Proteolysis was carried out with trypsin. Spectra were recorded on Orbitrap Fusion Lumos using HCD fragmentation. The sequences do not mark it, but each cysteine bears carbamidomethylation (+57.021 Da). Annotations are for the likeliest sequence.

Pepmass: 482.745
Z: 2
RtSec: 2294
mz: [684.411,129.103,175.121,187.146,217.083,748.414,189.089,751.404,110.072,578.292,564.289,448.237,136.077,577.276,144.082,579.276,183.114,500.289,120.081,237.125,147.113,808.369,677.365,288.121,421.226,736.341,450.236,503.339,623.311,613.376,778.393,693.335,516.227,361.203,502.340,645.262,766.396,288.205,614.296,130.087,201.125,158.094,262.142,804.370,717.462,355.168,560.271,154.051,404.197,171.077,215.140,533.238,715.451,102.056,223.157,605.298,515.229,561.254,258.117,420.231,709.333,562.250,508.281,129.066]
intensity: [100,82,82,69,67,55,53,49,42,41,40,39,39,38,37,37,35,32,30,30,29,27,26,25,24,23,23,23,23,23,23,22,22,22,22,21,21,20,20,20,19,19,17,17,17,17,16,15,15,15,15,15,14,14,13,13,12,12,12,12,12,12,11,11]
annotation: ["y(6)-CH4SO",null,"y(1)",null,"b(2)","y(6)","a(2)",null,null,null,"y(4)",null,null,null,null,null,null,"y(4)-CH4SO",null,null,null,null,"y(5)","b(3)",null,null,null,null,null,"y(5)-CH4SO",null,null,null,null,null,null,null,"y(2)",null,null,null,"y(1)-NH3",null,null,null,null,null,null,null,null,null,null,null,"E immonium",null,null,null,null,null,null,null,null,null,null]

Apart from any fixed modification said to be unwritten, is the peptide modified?
Yes. Modification list: oxidation on M6.

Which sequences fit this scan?
SEALEM(+15.99)IR
ID confidence: confident, 99%

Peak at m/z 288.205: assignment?
What appears at m/z 288.205 is y(2), namely the last 2 residues (IR), charge 1+.